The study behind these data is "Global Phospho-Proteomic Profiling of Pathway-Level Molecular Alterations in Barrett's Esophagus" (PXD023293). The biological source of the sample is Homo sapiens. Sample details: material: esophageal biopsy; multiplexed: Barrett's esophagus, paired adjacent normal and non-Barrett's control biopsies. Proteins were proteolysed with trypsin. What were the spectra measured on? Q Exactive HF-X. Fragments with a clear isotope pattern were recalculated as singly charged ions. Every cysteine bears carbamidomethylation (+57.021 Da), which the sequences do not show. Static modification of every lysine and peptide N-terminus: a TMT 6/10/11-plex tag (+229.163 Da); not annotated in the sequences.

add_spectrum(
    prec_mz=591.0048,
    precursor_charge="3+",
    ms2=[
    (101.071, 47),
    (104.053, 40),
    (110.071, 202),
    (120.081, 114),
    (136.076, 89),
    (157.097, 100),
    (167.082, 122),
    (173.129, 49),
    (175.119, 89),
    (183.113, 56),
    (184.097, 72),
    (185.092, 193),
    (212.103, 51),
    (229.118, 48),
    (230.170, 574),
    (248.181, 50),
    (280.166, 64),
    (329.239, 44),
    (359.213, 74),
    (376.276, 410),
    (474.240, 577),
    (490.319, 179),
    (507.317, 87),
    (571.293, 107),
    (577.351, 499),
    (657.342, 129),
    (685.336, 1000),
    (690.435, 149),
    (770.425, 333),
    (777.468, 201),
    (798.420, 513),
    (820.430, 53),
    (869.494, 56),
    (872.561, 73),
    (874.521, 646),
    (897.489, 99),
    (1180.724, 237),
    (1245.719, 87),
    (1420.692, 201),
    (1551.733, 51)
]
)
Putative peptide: EDPNLVPSISNK
Conf.: confident
Modified residues: only the fixed ones; Precursor mass error: -0.2 ppm; Source protein: Cytochrome c oxidase subunit 5B, mitochondrial (COX5B, P10606); Residues: 75-86; Residues the ladder does not order: none
Annotation: 376.28 y1; 490.32 y2; 577.35 y3; 690.44 y4; 777.47 y5; 874.52 y6; 359.21 b1; 474.24 b2; 571.29 b3; 685.34 b4; 798.42 b5; 897.49 b6; 657.34 a4; 770.43 a5; 869.49 a6; 157.10 PS-CO internal; 167.08 PS-H2O internal; 185.09 PS internal; 212.10 PN internal; 230.17 whole tag